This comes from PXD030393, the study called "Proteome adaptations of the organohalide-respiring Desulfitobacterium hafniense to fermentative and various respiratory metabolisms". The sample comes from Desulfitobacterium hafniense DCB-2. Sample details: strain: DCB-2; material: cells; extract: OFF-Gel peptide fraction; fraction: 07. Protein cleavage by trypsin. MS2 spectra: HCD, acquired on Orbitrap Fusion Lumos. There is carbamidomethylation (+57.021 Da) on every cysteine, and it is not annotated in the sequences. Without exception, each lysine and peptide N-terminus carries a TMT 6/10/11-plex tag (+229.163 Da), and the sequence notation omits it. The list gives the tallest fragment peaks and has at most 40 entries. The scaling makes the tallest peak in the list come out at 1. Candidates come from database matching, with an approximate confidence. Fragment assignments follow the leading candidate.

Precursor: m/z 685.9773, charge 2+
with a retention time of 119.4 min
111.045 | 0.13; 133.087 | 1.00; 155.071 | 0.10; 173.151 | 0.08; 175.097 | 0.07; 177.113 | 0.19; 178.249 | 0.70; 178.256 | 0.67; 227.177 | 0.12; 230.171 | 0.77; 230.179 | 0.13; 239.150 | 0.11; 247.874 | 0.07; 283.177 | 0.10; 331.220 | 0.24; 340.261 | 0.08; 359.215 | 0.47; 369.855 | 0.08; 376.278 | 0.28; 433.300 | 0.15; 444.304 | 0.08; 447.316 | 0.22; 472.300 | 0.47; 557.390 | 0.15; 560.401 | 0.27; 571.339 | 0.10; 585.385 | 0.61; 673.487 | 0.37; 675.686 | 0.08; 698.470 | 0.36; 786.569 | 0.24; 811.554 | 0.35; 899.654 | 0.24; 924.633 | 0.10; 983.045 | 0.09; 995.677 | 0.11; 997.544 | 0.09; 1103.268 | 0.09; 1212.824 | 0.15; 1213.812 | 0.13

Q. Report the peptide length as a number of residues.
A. A total of 8 residues.

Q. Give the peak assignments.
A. whole tag 230.171; b(3) 585.385; b(1) 359.215; b(2) 472.300; y(4) 673.487; b(4) 698.470; b(5) 811.554; y(1) 376.278; y(3) 560.401; y(5) 786.569; a(1) 331.220; y(6) 899.654; y(2) 447.316; a(3) 557.390; internal-IL 227.177; b(7) 995.677; b(6) 924.633; a(2) 444.304; internal-ILI 340.261

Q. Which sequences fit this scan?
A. EILILLAK
Assignment confidence: 99%
Alternative assignments: nothing close

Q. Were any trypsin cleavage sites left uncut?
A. Zero.